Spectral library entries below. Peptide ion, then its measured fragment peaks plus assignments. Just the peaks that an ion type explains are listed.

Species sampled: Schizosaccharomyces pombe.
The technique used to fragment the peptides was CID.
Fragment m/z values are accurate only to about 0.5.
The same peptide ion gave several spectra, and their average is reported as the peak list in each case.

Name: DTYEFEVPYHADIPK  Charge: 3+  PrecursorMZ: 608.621
- 804.6 (int. 100) = y13++
- 658.5 (int. 52) = y11++
- 723.1 (int. 51) = y12++
- 520.5 (int. 25) = y9++
- 536.9 (int. 22) = y13+++
- 470.9 (int. 20) = y8++
- 584.7 (int. 16) = y10++
- 362.1 (int. 8) = b3-H2O
- 509.1 (int. 6) = b4
- 940.4 (int. 5) = y8
- 767.3 (int. 5) = b6-H2O
- 217.1 (int. 4) = b2
- 656.4 (int. 3) = b5
- 357.3 (int. 3) = y3
- 884.3 (int. 3) = b7
- 941.4 (int. 2) = y8 M+1
Assignment confidence: 0.99

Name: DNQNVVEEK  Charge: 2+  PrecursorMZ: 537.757
- 717.4 (int. 100) = y6
- 405.2 (int. 83) = y3
- 387.2 (int. 76) = y3-H2O
- 845.5 (int. 53) = y7
- 571.3 (int. 50) = b5
- 276.2 (int. 49) = y2
- 603.4 (int. 48) = y5
- 653.3 (int. 35) = b6-NH3
- 670.3 (int. 30) = b6
- 341.1 (int. 22) = b3-NH3
- 828.4 (int. 21) = y7-NH3
- 718.4 (int. 19) = y6 M+1
- 782.4 (int. 18) = b7-NH3
- 230.1 (int. 16) = b2
- 358.2 (int. 15) = b3
- 340.2 (int. 14) = b3-H2O
- 799.4 (int. 13) = b7
- 406.2 (int. 13) = y3 M+1
- 911.4 (int. 11) = b8-NH3
- 572.4 (int. 11) = b5 M+1
- 700.4 (int. 10) = y6-NH3
- 212.1 (int. 10) = b2-H2O
Assignment confidence: 0.99

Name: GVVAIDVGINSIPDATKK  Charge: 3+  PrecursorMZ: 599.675
- 821.1 (int. 100) = y16++
- 771.4 (int. 88) = y15++
- 736.1 (int. 69) = y14++
- 547.8 (int. 56) = y16+++
- 679.6 (int. 43) = y13++
- 572.5 (int. 13) = y11++
- 622.0 (int. 9) = y12++
- 440.3 (int. 7) = b5
- 327.2 (int. 6) = b4
- 256.2 (int. 5) = b3
- 654.3 (int. 3) = b7
- 659.4 (int. 3) = y6
- 562.3 (int. 2) = y5
Assignment confidence: 0.99